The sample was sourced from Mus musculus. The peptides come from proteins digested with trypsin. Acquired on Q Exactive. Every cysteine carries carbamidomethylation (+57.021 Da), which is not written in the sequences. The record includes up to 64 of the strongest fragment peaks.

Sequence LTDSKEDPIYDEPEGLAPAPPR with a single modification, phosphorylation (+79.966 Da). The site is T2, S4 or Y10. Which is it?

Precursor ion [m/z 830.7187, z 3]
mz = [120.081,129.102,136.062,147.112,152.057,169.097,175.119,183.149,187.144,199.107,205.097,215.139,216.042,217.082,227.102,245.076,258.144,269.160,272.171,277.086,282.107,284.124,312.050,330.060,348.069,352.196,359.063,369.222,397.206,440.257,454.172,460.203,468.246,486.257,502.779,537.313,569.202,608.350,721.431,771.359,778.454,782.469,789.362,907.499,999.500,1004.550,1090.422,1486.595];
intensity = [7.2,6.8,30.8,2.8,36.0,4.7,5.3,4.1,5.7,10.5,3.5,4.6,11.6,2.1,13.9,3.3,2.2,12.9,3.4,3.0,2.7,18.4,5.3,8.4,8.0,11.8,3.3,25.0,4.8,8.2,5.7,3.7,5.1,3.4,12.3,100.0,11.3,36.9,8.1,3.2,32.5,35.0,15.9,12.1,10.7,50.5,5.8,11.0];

Supporting ion data: b7 at 789.362 and b9 at 999.500. Fit: Y10, not S4. Modification at Y10 explains b2 at 215.139, b7 at 789.362 and b9 at 999.500; modification at T2 does not. Site: Y10. Peptide: LTDSKEDPIY[Phospho]DEPEGLAPAPPR.

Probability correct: 0.99
Explained peaks:
mz,ion
169.097,internal-AP
175.119,y1
187.144,a2
199.107,internal-EP-CO
215.139,b2
216.042,Y(ph) immonium
217.082,internal-TD
227.102,internal-EP
245.076,internal-ED
258.144,internal-KE
269.160,y5(2+)
272.171,y2
284.124,internal-PEG
352.196,y3-NH3
359.063,internal-Y[Phospho]D
369.222,y3
397.206,internal-PEGL
440.257,y4
454.172,internal-PIY[Phospho]
460.203,internal-DSKE
468.246,internal-PEGLA
502.779,y10(2+)
537.313,y5
569.202,internal-DPIY[Phospho]
608.350,y6
721.431,y7
778.454,y8
789.362,b7
907.499,y9
999.500,b9
1004.550,y10
1486.595,b12